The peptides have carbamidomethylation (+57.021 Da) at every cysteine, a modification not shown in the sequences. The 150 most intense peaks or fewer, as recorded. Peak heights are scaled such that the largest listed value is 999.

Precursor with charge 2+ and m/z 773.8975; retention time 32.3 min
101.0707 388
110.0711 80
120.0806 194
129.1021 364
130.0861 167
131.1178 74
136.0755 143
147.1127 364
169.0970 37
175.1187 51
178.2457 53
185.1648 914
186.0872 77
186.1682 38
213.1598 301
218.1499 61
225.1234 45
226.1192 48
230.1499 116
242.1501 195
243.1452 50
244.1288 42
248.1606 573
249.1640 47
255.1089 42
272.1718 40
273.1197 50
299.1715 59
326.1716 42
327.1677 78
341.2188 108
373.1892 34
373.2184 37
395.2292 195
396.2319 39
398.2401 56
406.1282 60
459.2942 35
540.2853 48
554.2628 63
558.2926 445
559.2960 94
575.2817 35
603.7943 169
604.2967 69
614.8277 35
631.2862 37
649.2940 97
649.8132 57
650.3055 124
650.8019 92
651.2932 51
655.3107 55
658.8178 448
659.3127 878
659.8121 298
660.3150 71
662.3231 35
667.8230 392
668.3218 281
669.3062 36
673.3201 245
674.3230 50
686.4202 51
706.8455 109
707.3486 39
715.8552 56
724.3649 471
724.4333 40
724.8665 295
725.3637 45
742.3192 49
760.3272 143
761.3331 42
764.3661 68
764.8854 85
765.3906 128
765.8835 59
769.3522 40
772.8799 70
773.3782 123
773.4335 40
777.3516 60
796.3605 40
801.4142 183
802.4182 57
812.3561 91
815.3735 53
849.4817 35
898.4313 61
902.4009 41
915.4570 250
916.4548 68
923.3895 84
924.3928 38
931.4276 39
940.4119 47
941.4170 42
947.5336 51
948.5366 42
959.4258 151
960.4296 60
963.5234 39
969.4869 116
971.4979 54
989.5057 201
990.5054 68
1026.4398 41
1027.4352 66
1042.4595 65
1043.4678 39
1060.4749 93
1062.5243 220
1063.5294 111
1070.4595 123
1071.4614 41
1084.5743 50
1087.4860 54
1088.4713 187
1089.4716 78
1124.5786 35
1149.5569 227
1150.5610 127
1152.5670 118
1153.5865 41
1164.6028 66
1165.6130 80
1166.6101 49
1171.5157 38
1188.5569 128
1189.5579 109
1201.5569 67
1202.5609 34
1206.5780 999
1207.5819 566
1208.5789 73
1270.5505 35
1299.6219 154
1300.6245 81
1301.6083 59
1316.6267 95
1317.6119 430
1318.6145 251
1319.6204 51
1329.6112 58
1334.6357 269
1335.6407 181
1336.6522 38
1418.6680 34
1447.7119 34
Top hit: VLQGSFNKN[Deamidated]YFTK, very strong, 99%
PTMs: deamidation on N9; Molecular formula: C72H107N17O21; Calculated monoisotopic mass: 1545.7827 Da; Precursor mass error: -1.5 ppm; Share of listed intensity explained: 73%; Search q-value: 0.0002; Precursor neutral mass: 1545.780 Da; Stretches of unproven order: none
Identified fragments:
  1206.58 y10
  185.16 a2
  659.31 y11-NH3++
  248.16 y2
  1207.58 y10 13C
  724.36 y12++
  658.82 y11-H2O++
  558.29 y4
  1317.61 y11-NH3
  667.82 y11++
  101.07 imm. Q
  129.10 y1-H2O
  147.11 y1
  213.16 b2
  659.81 y11-NH3++ 13C
  724.87 y12++ 13C
  668.32 y11++ 13C
  1334.64 y11
  1318.61 y11-NH3 13C
  915.46 y7
  673.32 y5
  1149.56 y9
  1062.52 y8
  989.51 b9
  242.15 int. LQ
  395.23 y3
  120.08 imm. F
  801.41 y6
  1335.64 y11 13C
  603.79 y10++
  130.09 y1-NH3
  136.08 imm. Y
  765.39 parent-NH3++
  1150.56 y9 13C
  1152.57 b10
  230.15 y2-H2O
  1063.53 y8 13C
  341.22 b3
  1316.63 y11-H2O
  559.30 y4 13C
  186.09 int. QG
  1208.58 y10 13C2
  660.32 y11-NH3++ 13C2
  604.30 y10++ 13C
  990.51 b9 13C
  916.45 y7 13C
  554.26 int. KN[Deamidated]YF
  898.43 y7-NH3
  299.17 int. LQG
  802.42 y6 13C
  398.24 b4
  715.86 y12-NH3++
  655.31 y5-H2O
  971.50 b9-H2O
  1319.62 y11-NH3 13C2
  273.12 int. QGS
  674.32 y5 13C
  243.15 int. NK
  540.29 y4-H2O
  249.16 y2 13C
  725.36 y12++ 13C2
  244.13 int. KN[Deamidated]
  255.11 int. QGS-H2O
  396.23 y3 13C
  186.17 a2 13C
  1336.65 y11 13C2
  575.28 y9++
  1124.58 a10
  1447.71 y12

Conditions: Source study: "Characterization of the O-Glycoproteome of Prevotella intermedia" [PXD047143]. Organism: Prevotella intermedia ATCC 25611 = DSM 20706. Sample details: strain: ATCC 25611. Protease: trypsin. Instrument used: Orbitrap Fusion Lumos.